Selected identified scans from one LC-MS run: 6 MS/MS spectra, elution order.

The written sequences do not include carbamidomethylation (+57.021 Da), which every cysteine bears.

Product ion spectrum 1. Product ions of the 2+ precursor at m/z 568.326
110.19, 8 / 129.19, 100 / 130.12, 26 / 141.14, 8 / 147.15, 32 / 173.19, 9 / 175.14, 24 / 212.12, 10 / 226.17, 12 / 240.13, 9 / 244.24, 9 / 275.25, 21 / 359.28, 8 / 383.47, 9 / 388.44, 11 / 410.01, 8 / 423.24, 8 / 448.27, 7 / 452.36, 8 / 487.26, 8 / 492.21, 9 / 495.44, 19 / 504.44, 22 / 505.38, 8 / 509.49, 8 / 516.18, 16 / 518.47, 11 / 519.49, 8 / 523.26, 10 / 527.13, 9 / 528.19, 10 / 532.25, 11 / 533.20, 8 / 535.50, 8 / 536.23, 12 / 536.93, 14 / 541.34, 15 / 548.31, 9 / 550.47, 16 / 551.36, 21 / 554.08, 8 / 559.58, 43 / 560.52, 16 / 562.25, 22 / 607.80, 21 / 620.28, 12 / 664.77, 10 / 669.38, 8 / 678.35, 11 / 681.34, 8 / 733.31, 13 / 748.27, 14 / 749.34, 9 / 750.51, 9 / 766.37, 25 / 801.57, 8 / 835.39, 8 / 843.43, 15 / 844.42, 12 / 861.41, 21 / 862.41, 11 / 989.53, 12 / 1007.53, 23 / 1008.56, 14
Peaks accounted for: 147.15 y1 +K, 275.25 y2 +K, 388.44 y3 +L, 516.18 y4 +K, 492.21 b4, 620.28 b5 +Q, 748.27 b6 +K, 861.41 b7 +L, 989.53 b8 +K, 129.19 y1-H2O, 843.43 b7-H2O, 173.19 a2, 559.58 precursor-H2O^2, 862.41 b7+i
Best candidate: AEYQQKLKK, very strong, 99%
Calculated mass: 1134.6397 Da | Residues whose order the peaks leave open: A1-Q4

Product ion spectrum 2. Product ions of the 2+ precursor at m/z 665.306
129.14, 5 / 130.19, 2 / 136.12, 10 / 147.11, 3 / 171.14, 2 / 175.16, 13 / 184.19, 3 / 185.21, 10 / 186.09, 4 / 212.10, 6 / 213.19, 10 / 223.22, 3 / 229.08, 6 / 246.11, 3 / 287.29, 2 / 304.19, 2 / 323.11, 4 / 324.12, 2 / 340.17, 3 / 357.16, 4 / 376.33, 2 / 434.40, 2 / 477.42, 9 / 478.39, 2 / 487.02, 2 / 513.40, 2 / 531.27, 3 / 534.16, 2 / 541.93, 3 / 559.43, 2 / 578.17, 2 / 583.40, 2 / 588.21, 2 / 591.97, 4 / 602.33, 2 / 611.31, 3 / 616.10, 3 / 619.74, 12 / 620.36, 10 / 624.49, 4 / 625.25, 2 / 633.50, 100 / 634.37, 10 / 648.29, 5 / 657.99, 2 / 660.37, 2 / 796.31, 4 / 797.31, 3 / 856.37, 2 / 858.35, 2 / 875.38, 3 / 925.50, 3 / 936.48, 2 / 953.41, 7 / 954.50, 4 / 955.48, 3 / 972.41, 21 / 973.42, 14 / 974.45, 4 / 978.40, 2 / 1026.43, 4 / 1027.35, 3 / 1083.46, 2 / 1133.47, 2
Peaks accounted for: 175.16 y1 +R, 633.50 y5, 796.31 y6 +Y, 925.50 y7 +E, 1026.43 y8 +T, 591.97 y9^2 +R, 304.19 b2 +M[+15.9949]R, 534.16 b4 +TE, 287.29 b2-NH3, 136.12 Imm-Y, 634.37 y5+i, 797.31 y6+i, 1027.35 y8+i
Best candidate: M[+15.9949]RTEYCGQLR, very strong, 99%
Calculated mass: 1328.5965 Da | Residues whose order the peaks leave open: C6-L9

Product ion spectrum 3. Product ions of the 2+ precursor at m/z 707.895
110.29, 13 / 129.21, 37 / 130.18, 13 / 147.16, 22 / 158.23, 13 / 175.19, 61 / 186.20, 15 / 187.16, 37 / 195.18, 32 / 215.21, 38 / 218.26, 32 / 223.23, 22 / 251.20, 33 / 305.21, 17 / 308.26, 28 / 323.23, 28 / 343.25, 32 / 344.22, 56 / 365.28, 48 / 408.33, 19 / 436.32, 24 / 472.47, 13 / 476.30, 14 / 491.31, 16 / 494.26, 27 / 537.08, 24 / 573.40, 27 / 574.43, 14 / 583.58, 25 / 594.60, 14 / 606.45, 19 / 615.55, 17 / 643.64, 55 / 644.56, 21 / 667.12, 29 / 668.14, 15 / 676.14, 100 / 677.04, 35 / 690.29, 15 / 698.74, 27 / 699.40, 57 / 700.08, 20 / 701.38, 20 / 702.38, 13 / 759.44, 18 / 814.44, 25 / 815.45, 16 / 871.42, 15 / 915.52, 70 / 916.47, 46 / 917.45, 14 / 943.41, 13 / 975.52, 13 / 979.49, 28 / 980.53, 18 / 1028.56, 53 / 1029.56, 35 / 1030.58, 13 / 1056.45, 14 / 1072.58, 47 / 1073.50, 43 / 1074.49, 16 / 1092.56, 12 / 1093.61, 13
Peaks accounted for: 175.19 y1 +R, 979.49 y8, 1092.56 y9 +L, 615.55 y10^2 +H, 186.20 b2 +KG, 323.23 b3 +H, 436.32 b4 +L, 305.21 b3-H2O, 408.33 a4, 158.23 a2 or y1-NH3, 698.74 precursor-H2O^2, 110.29 Imm-H, 980.53 y8+i
Best candidate: KGHLTLQM[+15.9949]TTLR, very strong, 99%
Calculated mass: 1413.7762 Da | Residues whose order the peaks leave open: K1-G2, T5-L11

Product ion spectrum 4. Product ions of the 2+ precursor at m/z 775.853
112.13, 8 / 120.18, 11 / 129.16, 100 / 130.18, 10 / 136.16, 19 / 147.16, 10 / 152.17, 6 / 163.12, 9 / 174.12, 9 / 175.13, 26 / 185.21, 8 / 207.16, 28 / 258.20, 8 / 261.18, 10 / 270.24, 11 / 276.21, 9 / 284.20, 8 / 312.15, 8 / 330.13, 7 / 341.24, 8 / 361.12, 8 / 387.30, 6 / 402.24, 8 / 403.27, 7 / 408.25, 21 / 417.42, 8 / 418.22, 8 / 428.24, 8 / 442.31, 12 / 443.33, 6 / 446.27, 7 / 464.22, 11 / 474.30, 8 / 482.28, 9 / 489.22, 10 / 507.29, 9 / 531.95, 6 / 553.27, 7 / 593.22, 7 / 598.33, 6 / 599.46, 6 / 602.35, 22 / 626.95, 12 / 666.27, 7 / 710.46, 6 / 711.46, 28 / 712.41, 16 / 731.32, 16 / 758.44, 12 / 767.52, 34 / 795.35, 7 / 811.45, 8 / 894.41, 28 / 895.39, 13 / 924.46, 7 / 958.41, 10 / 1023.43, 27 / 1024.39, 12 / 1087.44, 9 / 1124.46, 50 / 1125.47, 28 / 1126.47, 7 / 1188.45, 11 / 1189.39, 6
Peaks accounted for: 175.13 y1 +R, 482.28 y3 +CM[+15.9949], 553.27 y4 +A, 666.27 y5 +L, 795.35 y6 +E, 958.41 y7 +Y, 1087.44 y8 +E, 1188.45 y9 +T, 464.22 b4, 593.22 b5 +E, 446.27 b4-H2O, 207.16 a2, 120.18 Imm-F, 136.16 Imm-Y, 1189.39 y9+i
Best candidate: SFKTEYELACM[+15.9949]R, very strong, 99%
Calculated mass: 1549.6905 Da | Residues whose order the peaks leave open: S1-K3, C10-M11

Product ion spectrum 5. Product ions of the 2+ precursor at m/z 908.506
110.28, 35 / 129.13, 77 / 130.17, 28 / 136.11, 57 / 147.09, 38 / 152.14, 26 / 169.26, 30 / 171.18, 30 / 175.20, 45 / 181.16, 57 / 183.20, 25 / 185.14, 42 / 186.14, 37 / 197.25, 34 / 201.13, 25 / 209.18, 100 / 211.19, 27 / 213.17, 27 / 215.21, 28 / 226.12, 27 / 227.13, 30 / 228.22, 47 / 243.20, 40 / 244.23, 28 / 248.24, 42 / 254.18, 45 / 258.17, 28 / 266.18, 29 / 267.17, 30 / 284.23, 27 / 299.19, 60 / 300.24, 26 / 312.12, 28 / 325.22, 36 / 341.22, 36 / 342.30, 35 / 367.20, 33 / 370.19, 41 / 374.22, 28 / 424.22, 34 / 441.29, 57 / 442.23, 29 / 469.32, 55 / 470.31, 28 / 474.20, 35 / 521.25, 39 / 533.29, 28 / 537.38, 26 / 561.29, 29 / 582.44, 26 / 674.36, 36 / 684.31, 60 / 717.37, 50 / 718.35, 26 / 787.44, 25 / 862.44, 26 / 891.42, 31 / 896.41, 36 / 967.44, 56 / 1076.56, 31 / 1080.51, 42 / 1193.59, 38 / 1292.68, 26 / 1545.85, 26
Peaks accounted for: 147.09 y1 +K, 521.25 y5, 717.37 y7 +PV, 561.29 y11^2, 674.36 y13^2 +IL, 370.19 b4, 469.32 b5 +V, 582.44 b6 +I, 129.13 y1-H2O, 258.17 y2-H2O, 787.44 y8-NH3, 441.29 a5, 718.35 y7+i
Best candidate: KGALVILESTSPVGSTEK, strong, 90%
Calculated mass: 1814.9989 Da | Residues whose order the peaks leave open: K1-L4, E8-S11, P12-V13, G14-E17

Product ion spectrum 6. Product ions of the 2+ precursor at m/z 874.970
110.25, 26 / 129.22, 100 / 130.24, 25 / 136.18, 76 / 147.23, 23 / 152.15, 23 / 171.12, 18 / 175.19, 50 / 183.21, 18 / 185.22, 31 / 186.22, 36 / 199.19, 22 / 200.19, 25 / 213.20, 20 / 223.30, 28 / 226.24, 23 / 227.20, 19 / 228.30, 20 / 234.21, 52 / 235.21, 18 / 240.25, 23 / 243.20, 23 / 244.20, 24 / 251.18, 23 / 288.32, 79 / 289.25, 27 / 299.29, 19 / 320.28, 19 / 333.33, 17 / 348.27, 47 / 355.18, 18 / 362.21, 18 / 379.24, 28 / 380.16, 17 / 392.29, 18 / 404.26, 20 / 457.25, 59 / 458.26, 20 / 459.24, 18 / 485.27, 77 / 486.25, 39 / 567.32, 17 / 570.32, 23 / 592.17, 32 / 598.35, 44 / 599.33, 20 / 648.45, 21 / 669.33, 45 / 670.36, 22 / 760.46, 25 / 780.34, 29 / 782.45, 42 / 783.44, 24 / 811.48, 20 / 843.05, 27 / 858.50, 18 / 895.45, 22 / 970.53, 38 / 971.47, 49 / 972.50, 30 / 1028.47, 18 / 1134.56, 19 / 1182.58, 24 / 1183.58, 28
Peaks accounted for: 147.23 y1 +K, 234.21 y2 +S, 333.33 y3 +V, 404.26 y4 +A, 567.32 y5 +Y, 783.44 y7 +TD, 348.27 b3 +[-17.0265]-QVH, 485.27 b4 +H, 598.35 b5 +I, 669.33 b6 +A, 782.45 b7 +I, 895.45 b8 +I, 1182.58 b11 +ATD, 129.22 y1-H2O, 183.21 a2, 320.28 a3, 457.25 a4, 570.32 a5, 110.25 Imm-H, 136.18 Imm-Y, 599.33 b5+i, 670.36 b6+i
Best candidate: [-17.0265]-QVHHIAIIATDYAVSK, very strong, 99%
Calculated mass: 1747.9257 Da | Residues whose order the peaks leave open: Q1-H3, T10-D11

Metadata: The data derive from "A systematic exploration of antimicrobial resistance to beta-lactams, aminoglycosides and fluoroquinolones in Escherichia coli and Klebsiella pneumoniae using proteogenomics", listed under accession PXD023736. Source species: Escherichia coli. Clinical Escherichia coli and Klebsiella pneumoniae isolates were profiled by whole genome sequencing, broth microdilution susceptibility testing and shotgun proteomics to see which antimicrobial resistance proteins can be detected by LC-MS/MS and explain resistance to beta-lactams, aminoglycosides and fluoroquinolones. Protein abundances, including porins, were compared between resistant and susceptible isolates. Overnight Mueller-Hinton II broth cultures pelleted; lysis in deoxycholate buffer with heat and sonication, reduction, alkylation, acetone precipitation, trypsin digestion; nano-LC C18 90-min gradient, Orbitrap Fusion Lumos DDA, HCD with ion trap MS/MS. The sample: material: cell pellet; medium: Mueller-Hinton II broth; time: overnight culture. The protease used was trypsin. Acquisition details: instrument Orbitrap Fusion Lumos, fragmentation HCD. MS2 resolution: low (0.5 m/z tolerance).